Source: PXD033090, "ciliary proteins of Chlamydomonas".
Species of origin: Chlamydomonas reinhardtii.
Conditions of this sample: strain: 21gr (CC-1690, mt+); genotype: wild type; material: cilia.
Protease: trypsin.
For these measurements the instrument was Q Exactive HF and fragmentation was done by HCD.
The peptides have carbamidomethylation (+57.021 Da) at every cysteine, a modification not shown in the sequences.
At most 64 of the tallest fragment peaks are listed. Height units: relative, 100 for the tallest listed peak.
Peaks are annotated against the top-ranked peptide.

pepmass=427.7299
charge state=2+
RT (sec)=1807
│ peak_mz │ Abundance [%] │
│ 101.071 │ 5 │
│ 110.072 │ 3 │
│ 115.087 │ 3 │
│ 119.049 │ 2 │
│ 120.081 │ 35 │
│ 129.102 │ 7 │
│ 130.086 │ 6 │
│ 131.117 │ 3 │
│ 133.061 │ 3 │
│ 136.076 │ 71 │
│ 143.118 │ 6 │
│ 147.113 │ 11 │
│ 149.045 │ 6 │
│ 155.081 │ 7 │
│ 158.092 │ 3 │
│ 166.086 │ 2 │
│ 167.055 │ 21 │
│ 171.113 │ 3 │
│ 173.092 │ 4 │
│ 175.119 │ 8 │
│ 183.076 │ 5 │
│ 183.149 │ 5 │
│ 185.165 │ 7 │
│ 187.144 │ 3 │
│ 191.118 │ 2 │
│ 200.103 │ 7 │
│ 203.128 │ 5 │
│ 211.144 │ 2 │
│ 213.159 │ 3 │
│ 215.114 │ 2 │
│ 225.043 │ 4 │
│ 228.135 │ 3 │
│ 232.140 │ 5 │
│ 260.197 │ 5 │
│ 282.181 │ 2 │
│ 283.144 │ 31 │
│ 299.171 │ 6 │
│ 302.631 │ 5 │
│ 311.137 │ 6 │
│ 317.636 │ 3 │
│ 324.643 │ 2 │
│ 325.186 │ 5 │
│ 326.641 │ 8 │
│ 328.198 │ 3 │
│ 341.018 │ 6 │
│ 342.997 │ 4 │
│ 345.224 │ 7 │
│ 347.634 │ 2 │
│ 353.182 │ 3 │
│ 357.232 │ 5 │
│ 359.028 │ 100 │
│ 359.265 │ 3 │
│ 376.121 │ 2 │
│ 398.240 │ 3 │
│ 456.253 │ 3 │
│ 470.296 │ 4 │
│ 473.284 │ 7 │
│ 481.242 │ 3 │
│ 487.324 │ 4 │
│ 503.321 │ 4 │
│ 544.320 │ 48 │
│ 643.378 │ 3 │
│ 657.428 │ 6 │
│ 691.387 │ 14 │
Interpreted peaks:
y1+	175.119
y2+	232.140
y3+	345.224
y4+	473.284
y5+	544.320
y6+	691.387
b2+	311.137
y1-NH3+	158.092
y2-NH3+	215.114
y3-NH3+	328.198
y4-NH3+	456.253
a2+	283.144
int(IG-CO)	143.118
int(IG)	171.113
int(AQ)	200.103
int(QIG)	299.171
immonium Q	101.071
immonium F	120.081
immonium Y	136.076
Shortlist:
1. YFAQIGR [very strong]
Intensity explained: 47%; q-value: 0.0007; Protein: Tetratricopeptide repeat protein 29 (p44, A9ZPM1); Taxon: Chlamydomonas reinhardtii; Precursor neutral mass: 853.445 Da; Order not shown by the fragments: none